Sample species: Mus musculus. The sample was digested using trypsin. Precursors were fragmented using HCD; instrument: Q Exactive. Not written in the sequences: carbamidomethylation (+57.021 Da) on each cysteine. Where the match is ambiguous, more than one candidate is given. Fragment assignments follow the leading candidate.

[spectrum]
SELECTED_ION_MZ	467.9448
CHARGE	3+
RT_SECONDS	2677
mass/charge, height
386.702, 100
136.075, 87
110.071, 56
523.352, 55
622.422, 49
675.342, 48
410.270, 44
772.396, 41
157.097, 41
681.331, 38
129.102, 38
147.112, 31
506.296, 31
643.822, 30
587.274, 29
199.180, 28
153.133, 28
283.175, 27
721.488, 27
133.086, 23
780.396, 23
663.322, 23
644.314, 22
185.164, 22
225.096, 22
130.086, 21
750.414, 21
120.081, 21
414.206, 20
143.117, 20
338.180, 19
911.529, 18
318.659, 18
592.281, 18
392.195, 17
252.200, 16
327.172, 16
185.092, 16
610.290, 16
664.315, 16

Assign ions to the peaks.
153.133 (y1 +K(+6)), 252.200 (y2 +V), 410.270 (y4 +SA), 523.352 (y5 +L), 622.422 (y6 +V), 721.488 (y7 +V), 338.180 (b3 +LSH), 610.290 (b6 +ANS), 681.331 (b7 +A), 780.396 (b8 +V), 592.281 (b6-18), 663.322 (b7-18), 110.071 (imm(H))

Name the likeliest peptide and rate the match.
LSHANSAVVLSAVK(+6) (confidence 0.99)